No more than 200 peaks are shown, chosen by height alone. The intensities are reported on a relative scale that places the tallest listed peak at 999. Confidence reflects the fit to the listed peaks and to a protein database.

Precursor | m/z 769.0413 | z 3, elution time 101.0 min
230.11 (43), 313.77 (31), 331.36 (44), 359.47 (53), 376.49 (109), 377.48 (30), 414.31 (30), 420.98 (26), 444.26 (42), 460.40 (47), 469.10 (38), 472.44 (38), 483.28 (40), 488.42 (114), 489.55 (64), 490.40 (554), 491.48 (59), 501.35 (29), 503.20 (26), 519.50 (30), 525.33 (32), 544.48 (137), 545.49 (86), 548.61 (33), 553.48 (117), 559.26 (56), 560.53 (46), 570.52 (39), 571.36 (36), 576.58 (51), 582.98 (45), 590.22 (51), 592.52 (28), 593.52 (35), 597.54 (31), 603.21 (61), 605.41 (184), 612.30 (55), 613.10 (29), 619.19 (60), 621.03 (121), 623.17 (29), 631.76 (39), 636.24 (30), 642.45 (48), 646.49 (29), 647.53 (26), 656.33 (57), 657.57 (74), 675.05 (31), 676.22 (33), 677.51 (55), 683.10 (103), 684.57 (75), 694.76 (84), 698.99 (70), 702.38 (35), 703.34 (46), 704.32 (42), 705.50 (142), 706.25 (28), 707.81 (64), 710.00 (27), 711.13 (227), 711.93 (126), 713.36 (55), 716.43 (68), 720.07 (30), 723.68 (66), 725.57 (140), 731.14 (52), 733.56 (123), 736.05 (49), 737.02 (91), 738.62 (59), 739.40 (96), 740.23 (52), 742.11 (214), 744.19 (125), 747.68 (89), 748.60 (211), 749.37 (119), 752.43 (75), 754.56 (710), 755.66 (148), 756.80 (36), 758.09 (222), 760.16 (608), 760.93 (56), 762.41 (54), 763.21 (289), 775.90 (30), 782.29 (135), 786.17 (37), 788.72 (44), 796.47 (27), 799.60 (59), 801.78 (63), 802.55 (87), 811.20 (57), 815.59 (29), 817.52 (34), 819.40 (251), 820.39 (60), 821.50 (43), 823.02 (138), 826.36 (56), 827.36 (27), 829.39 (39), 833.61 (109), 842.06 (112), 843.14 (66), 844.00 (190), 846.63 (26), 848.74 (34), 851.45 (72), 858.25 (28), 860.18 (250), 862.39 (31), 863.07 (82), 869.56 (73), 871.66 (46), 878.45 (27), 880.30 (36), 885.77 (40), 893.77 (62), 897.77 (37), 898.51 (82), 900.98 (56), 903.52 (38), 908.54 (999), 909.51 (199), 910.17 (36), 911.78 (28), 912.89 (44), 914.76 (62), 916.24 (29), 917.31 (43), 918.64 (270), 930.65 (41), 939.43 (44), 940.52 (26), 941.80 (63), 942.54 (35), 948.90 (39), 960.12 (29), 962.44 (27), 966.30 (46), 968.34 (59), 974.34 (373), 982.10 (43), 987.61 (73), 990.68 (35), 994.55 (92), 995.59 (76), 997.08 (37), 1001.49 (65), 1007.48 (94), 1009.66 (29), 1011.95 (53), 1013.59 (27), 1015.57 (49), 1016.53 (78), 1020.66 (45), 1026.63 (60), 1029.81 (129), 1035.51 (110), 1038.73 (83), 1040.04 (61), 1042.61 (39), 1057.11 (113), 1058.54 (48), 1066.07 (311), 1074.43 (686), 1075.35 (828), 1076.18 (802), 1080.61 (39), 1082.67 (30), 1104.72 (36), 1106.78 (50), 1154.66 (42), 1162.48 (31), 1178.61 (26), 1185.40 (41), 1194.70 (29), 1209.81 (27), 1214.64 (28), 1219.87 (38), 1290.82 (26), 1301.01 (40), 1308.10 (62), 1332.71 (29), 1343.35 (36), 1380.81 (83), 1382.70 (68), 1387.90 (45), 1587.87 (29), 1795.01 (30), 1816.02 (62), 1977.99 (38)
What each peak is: b13 2+ at 908.54 | y3 at 490.40 | y15 2+ at 974.34 | prec-H2O 3+ at 763.21 | b6 at 918.64 | b5 at 819.40 | y13 2+ at 844.00 | y8 2+ at 544.48 | y11 2+ at 744.19 | b2 at 488.42 | y1 at 376.49 | y10 2+ at 694.76 | y7 at 1016.53 | b5 isotope at 820.39 | y3 isotope at 491.48 | b7 at 1104.72 | y1 isotope at 377.48
Peptide: (tmt)-EEMTVVWNAPEYDGGK(tmt) with a sodium ion in place of a proton (+21.982 Da); the site is not settled [90%]
Species: Mus musculus; Precursor neutral mass: 2304.102 Da

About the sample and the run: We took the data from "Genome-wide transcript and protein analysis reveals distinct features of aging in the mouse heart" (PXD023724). The biological source of the sample is Mus musculus. Experimental condition: strain: Diversity Outbred; material: heart; mixed in run: 10 mice of ages 6, 12 and 18 months, both sexes. The peptides come from proteins digested with trypsin. Acquisition details: instrument Orbitrap Fusion, fragmentation CID. Fragments were measured at unit resolution, so match them within 0.5 m/z.